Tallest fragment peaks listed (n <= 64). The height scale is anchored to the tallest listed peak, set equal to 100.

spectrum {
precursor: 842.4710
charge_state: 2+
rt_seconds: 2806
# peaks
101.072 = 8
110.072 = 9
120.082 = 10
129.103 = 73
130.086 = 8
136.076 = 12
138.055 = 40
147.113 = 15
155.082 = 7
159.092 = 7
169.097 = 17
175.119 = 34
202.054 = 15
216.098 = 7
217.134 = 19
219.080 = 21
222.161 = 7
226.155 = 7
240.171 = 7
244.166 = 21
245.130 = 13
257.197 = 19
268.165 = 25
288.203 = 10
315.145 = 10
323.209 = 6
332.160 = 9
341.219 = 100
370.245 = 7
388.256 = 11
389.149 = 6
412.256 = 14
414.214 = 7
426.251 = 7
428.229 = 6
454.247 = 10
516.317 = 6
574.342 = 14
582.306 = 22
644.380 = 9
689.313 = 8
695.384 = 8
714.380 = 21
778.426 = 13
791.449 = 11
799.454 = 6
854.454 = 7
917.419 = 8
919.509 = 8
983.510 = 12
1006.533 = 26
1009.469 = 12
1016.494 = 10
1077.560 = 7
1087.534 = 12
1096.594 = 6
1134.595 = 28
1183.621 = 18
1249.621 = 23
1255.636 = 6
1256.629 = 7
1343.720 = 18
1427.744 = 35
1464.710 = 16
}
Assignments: 147.113 = y1+ +K, 244.166 = y2+ +P, 341.219 = y3+ +P, 412.256 = y4+ +A, 854.454 = y8+, 983.510 = y9+ +E, 1096.594 = y10+ +I, 1183.621 = y11+ +S, 1427.744 = y13+ +PF, 714.380 = y13++, 778.426 = y14++ +K, 257.197 = b2+ +KK, 1343.720 = b12+, 129.103 = y1-H2O+, 130.086 = y1-NH3+, 226.155 = y2-H2O+, 323.209 = y3-H2O+, 240.171 = b2-NH3+, 268.165 = int(VAP), 332.160 = int(PFS), 689.313 = int(PFSIED), 120.082 = imm(F)
Ranked matches: {"KKPFSIEDVEVAPPK": "very high"}
Modifications: none | Chemical formula: C78H126N18O23 | Precursor mass error: +1.9 ppm | Matched intensity: 46% | Cleavages seen: 10 of 14 | Measured neutral mass: 1682.927 Da

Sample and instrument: The biological material was derived from Homo sapiens. The sample: material: liver tissue; method: LC-MS/MS, Q Exactive HF. Fragmentation mode: HCD.